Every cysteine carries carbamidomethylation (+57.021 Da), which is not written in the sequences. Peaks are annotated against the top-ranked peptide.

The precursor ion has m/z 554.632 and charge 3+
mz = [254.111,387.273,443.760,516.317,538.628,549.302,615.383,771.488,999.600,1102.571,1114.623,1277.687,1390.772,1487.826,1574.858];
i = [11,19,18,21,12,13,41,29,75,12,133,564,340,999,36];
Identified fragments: y3 +VLR 387.273, y4 +E 516.317, y5 +V 615.383, y6 +R 771.488, y7^2+ +D 443.760, y8 +L 999.600, y9 +D 1114.623, y10 +Y 1277.687, y11 +L 1390.772, y12 +P 1487.826, y13 +S 1574.858, y9-NH3^2+ 549.302, b3-H2O 254.111
Putative IDs:
1. SSPLYDLDRVEVLR: 0.99
Chemical formula: C73H120N20O24
Calculated monoisotopic mass: 1660.8784 Da
Share of listed intensity explained: 99%
Bond coverage: 11 of 13
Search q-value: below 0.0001
Taxon: Caulobacter vibrioides
Neutral mass: 1660.874 Da

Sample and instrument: Sample source (organism): Caulobacter vibrioides NA1000. Experimental condition: strain: NA1000; material: whole cells. Proteolysis: trypsin. Acquired on timsTOF Pro.